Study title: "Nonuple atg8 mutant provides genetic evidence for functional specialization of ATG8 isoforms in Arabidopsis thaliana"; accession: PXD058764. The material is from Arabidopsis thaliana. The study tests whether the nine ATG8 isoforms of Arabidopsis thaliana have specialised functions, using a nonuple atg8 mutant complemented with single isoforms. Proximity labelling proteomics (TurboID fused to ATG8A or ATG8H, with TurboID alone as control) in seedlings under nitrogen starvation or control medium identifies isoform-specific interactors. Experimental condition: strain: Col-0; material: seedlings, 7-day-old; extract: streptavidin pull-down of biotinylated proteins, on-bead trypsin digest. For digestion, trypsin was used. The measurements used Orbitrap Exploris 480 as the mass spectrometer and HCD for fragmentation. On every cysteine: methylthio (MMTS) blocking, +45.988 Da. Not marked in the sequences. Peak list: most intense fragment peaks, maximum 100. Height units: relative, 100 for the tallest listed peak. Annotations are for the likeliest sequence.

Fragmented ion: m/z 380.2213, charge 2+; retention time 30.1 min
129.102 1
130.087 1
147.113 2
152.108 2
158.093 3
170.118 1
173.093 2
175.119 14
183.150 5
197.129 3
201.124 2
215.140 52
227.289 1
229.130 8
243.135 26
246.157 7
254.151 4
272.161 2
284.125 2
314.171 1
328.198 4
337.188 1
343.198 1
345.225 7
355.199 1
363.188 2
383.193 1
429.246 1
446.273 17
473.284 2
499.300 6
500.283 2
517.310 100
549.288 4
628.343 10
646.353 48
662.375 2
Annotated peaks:
y_1 175.119
y_2 246.157
y_3 345.225
y_4 446.273
y_5 517.310
y_6 646.353
b_2 243.135
b_3 314.171
y_1-NH3 158.093
y_2-NH3 229.130
y_3-NH3 328.198
y_4-NH3 429.246
y_5-H2O 499.300
y_5-NH3 500.283
y_6-H2O 628.343
a_2 215.140
int AT 173.093
int TV 201.124
int ATV-H2O 254.151
int ATV 272.161
int ATVA 343.198
Proposed sequence: LEATVAR
ID confidence: 0.99
Other contenders: none
Formula: C32H58N10O11; Monoisotopic mass: 758.4287 Da; Share of listed intensity explained: 91%; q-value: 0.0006; Order taken from the database: none